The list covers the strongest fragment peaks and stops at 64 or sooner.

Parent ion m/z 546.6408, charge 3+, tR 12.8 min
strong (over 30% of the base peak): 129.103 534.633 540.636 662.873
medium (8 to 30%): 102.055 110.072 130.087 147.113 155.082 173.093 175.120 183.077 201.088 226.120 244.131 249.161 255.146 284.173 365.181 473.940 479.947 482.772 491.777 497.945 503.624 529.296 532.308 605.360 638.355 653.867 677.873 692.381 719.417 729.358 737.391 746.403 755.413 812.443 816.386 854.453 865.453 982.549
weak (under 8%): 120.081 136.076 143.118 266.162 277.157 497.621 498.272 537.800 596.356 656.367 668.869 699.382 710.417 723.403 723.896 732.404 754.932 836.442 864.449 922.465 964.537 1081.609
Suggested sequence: EALDKVGLSGRVEHK
Conf.: 99%
PTMs: none
Monoisotopic mass: 1636.8897 Da
Precursor error: +6.6 ppm
Backbone bonds with an ion: 9 of 14
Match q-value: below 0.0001
Species: Nitratidesulfovibrio vulgaris
Neutral mass: 1636.901 Da
Residues the ladder does not order: G7-L8, S9-E13
Fragment matches: 102.055 (a1+); 110.072 (immonium H); 129.103 (y1-H2O+); 130.087 (y1-NH3+); 147.113 (y1+); 173.093 (a2+); 183.077 (b2-H2O+); 201.088 (b2+); 244.131 (int DK); 266.162 (y2-H2O+); 284.173 (y2+); 479.947 (y13+++); 482.772 (y9-H2O++); 491.777 (y9++); 503.624 (y14+++); 532.308 (y10-H2O++); 540.636 (parent-H2O+++); 596.356 (y11-H2O++); 605.360 (y11++); 638.355 (b6-H2O+); 653.867 (y12-H2O++); 656.367 (b6+); 662.873 (y12++); 668.869 (b13-H2O++); 677.873 (b13++); 710.417 (y13-H2O++); 719.417 (y13++); 737.391 (b14-H2O++); 746.403 (b14++); 754.932 (y14++); 812.443 (y7+); 964.537 (y9-H2O+); 982.549 (y9+); 1081.609 (y10+)

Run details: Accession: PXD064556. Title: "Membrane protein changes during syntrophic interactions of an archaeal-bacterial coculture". Organisms in this study: Nitratidesulfovibrio vulgaris str. Hildenborough and Methanococcus maripaludis S2. The sample: material: whole cells; medium: CCMA medium, anaerobic, 37 °C; time: stationary phase. The enzyme used for digestion was trypsin. MS2 spectra: HCD, acquired on Orbitrap Exploris 480.